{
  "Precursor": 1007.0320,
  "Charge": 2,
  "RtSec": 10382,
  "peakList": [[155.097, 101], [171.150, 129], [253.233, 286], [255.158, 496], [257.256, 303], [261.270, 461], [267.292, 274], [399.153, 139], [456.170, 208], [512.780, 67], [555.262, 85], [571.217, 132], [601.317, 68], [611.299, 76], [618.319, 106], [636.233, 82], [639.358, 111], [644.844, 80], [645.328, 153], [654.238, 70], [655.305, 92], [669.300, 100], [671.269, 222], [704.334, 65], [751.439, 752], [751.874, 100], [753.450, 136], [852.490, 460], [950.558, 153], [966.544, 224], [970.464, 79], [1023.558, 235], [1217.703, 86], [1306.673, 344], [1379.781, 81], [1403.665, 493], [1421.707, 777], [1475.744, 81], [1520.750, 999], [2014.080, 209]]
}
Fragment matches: 751.439 b3, 852.490 b4, 966.544 b5, 1023.558 b6, 1306.673 b9, 1421.707 b10, 1520.750 b11, 1403.665 b10-H2O, 399.153 internal-PDAD, 611.299 internal-PDADVL
Leading candidate: (tmtpro)-FWITNGPDADVLVVY (99%)
Calculated mass: 2012.0580 Da
Error: -4.2 ppm
Share of listed intensity explained: 49%
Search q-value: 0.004
Source protein: Isovaleryl-CoA dehydrogenase, mitochondrial (Ivd, A0A9J7G720)
Residues: 223-237
Species: Cricetulus griseus
Observed mass: 2012.049 Da
Cleavage: one end was not made by the enzyme

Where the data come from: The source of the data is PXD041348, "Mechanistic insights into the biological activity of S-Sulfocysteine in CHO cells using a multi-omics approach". Origin (species): Cricetulus griseus. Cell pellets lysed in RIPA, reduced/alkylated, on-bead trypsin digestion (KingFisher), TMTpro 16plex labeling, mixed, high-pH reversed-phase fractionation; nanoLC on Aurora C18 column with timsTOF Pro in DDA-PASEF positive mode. Recorded for this sample: run type: fraction series; strain: CHO-K1 GS; material: cells; extract: tryptic peptides, high pH reversed-phase fraction; fraction: fraction 3. The peptides come from proteins digested with trypsin. Acquisition instrument: timsTOF Pro.